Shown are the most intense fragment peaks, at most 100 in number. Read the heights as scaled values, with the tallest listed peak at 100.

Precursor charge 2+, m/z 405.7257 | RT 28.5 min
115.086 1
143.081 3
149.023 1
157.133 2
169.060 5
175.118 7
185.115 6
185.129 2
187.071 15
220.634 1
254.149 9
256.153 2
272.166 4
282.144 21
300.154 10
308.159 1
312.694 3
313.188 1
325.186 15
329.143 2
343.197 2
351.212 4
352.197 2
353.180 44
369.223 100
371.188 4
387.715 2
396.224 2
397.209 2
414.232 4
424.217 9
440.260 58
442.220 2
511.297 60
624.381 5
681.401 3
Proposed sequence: EGLAAPPR
Confidence: high, 99%
Mods: none
Calculated mass: 809.4396 Da
Source protein: F-BAR domain only protein 1 (FCHO1, O14526)
Taxon: Homo sapiens
Observed mass: 809.437 Da
Marked peaks:
y3 369.22
y5 511.30
y4 440.26
b4-H2O 353.18
b3-H2O 282.14
b2 187.07
b3 300.15
b5-H2O 424.22
y1 175.12
y6 624.38
b2-H2O 169.06
y3-H2O 351.21
b4 371.19
int AA 143.08
y6(2+) 312.69
y7 681.40
int LA 185.13
a4 343.20
y5(2+) 256.15
precursor-NH3(2+) 397.21
y3-NH3 352.20
int LA-CO 157.13
int AA-CO 115.09
int GLAA 313.19
y4(2+) 220.63

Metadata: In terms of species, the sample is from Homo sapiens. Digested with trypsin. Fragmentation method: HCD.